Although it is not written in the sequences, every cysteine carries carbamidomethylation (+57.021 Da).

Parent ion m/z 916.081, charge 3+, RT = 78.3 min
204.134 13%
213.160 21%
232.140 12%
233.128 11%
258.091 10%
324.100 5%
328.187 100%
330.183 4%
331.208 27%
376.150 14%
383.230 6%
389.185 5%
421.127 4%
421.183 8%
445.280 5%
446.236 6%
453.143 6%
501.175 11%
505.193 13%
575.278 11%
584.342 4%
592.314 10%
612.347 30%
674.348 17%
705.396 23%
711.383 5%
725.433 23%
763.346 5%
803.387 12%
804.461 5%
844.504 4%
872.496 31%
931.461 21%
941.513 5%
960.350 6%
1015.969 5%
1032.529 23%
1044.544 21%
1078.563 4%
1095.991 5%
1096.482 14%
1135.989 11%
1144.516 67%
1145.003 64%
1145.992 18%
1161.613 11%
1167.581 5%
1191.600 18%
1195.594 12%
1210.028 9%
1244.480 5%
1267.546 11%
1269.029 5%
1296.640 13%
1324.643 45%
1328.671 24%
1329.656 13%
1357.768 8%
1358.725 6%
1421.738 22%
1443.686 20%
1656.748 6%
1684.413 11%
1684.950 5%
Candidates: {"IVDMPCNEMNVDHFIQEVEDVGR": 0.99}
Formula: C115H180N32O40S3
Explained intensity: 45%
Backbone bonds with an ion: 16 of 22
Measured neutral mass: 2745.221 Da
Fragment ions: b3 at 328.187 | y19²⁺ at 1144.516 | y3 at 331.208 | y11 at 1328.671 | y8 at 931.461 | b2 at 213.160 | y9 at 1044.544 | y12 at 1443.686 | y10 at 1191.600 | y6 at 674.348 | y7 at 803.387 | y2 at 232.140 | PCNE internal at 501.175 | y21²⁺ at 1267.546 | y19-NH3²⁺ at 1135.989 | y5 at 575.278 | PC internal at 258.091 | y20²⁺ at 1210.028 | y4 at 446.236 | y17²⁺ at 1015.969 | y18²⁺ at 1095.991

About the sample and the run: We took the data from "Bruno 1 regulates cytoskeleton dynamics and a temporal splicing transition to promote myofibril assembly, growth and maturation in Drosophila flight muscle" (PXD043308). Organism(s): Drosophila melanogaster. Conditions of this sample: material: flight muscle. The digestion used trypsin. Spectra from Q Exactive HF, fragmentation method HCD.